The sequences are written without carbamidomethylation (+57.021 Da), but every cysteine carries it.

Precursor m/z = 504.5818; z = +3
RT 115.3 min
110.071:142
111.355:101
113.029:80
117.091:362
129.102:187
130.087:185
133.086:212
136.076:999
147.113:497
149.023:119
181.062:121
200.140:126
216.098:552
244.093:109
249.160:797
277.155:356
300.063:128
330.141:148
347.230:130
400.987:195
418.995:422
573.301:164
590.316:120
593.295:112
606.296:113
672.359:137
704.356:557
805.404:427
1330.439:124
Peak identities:
- y1, 147.113
- y3, 347.230
- y5, 590.316
- y6, 704.356
- y7, 805.404
- b2, 277.155
- b5, 606.296
- y1-H2O, 129.102
- y1-NH3, 130.087
- a2, 249.160
- int(SQ), 216.098
- int(NE), 244.093
- int(SQN), 330.141
- immonium Y, 136.076
Proposed peptides: {"LYSQNTTNNESIK": "99%"}
Precursor mass error: -1.8 ppm
Order taken from the database: L1-Y2, S3-N5, N9-E10, S11-I12

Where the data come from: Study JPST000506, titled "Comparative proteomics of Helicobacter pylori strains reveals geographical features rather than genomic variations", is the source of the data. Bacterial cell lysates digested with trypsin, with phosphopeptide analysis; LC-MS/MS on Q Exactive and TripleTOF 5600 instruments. Enzyme used for proteolysis: trypsin.